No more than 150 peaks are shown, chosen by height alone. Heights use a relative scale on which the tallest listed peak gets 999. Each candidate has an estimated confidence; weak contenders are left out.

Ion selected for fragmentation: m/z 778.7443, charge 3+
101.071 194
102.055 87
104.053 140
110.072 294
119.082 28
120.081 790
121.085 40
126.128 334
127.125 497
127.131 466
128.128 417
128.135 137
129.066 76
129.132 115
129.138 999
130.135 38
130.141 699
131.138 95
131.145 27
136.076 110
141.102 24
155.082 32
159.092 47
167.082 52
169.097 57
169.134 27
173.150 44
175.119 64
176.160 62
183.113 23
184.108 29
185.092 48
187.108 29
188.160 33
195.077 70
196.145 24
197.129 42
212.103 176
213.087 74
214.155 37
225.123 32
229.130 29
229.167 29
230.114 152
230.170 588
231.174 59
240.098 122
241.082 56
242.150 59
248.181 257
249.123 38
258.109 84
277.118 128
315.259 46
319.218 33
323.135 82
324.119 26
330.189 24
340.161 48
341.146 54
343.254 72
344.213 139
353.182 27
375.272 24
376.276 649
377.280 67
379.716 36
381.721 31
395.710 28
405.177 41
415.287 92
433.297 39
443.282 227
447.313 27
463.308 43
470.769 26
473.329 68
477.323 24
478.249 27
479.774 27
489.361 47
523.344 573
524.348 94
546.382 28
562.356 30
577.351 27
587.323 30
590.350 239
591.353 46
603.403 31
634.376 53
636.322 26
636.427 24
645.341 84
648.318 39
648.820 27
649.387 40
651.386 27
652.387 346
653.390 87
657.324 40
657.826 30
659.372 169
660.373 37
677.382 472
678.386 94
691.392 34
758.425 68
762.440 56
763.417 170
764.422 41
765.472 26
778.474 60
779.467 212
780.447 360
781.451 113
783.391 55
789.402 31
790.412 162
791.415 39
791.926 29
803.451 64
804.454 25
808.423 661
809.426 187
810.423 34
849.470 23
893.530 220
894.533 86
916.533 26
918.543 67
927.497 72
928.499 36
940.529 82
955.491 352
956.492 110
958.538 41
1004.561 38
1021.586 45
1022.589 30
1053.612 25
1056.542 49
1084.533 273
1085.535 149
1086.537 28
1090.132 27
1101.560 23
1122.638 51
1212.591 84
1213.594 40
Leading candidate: [TMT6plex]-NVFSMFEQTQIQEFK[TMT6plex]
Chance of being right: 99%
Elemental formula: C101[13C]8H166N22[15N]2O30S
Intensity explained: 78%
Measured neutral mass: 2333.211 Da
Stretches of unproven order: none
Matched peaks:
101.071: immonium Q
102.055: immonium E
104.053: immonium M
120.081: immonium F
121.085: immonium F iso1
126.128: tag reporter
127.125: tag reporter
127.131: tag reporter
128.128: tag reporter
128.135: tag reporter
129.132: tag reporter
129.138: tag reporter
130.135: tag reporter
130.141: tag reporter
131.138: tag reporter
131.145: tag reporter
212.103: internal-QT-18
214.155: internal-QI-28
230.114: internal-QT
230.170: cleaved tag
231.174: cleaved tag iso1
240.098: internal-EQ-18
242.150: internal-QI
249.123: internal-FE-28
258.109: internal-EQ
277.118: internal-FE
344.213: b1
376.276: y1
377.280: y1 iso1
381.721: y4-18(2+)
405.177: internal-FEQ
415.287: a2
443.282: b2
523.344: y2
524.348: y2 iso1
562.356: a3
590.350: b3
591.353: b3 iso1
634.376: y3-18
649.387: a4
652.387: y3
653.390: y3 iso1
659.372: b4-18
660.373: b4-18 iso1
677.382: b4
678.386: b4 iso1
762.440: y4-18
763.417: y4-17
764.422: y4-17 iso1
780.447: y4
781.451: y4 iso1
790.412: b5-18
791.415: b5-18 iso1
808.423: b5
809.426: b5 iso1
810.423: b5 iso2
893.530: y5
894.533: y5 iso1
927.497: a6
928.499: a6 iso1
955.491: b6
956.492: b6 iso1
1004.561: y6-17
1021.586: y6
1022.589: y6 iso1
1056.542: a7
1084.533: b7
1085.535: b7 iso1
1086.537: b7 iso2
1122.638: y7
1212.591: b8
1213.594: b8 iso1

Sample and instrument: The sample material stems from Mus musculus. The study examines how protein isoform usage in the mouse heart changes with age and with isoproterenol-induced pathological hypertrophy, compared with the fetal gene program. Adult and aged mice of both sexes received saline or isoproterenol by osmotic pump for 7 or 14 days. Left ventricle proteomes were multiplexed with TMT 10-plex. Sample details: strain: C57BL/6J; material: heart left ventricle. Proteins were subjected to digestion with trypsin. These are HCD spectra acquired on Q Exactive.